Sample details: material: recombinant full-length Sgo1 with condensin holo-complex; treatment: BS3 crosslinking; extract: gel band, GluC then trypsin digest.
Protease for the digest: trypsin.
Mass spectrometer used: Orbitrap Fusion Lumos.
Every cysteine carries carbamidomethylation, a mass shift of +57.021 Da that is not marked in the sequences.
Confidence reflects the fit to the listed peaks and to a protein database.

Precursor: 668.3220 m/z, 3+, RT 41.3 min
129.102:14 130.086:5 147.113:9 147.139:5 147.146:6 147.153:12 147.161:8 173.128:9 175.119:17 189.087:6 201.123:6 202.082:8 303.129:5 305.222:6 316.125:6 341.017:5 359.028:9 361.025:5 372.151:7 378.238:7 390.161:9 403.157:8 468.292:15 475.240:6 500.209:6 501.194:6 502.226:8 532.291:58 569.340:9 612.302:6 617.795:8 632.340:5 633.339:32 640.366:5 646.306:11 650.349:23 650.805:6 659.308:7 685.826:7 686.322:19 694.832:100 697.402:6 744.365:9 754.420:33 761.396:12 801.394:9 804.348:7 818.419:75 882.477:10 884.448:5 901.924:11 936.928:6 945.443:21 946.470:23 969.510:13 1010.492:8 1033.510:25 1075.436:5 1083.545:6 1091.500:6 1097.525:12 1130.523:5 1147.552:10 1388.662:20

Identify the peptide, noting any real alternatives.
ISSNNVPGHSGNLNHYHR (very strong)

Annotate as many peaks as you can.
y1 = 175.119 | y3 = 475.240 | y4 = 612.302 | y8 = 1010.492 | y9 = 1097.525 | y10 2+ = 617.795 | y11 2+ = 646.306 | y12 = 1388.662 | y12 2+ = 694.832 | y13 2+ = 744.365 | y14 2+ = 801.394 | y16 2+ = 901.924 | y17 2+ = 945.443 | b2 = 201.123 | y12-H2O 2+ = 685.826 | y12-NH3 2+ = 686.322 | y17-NH3 2+ = 936.928 | a2 = 173.128 | internal SNN = 316.125 | internal SSNN = 403.157

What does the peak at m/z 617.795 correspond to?
Peak at m/z 617.795, assigned y10 2+: the last 10 residues (HSGNLNHYHR), charge 2+.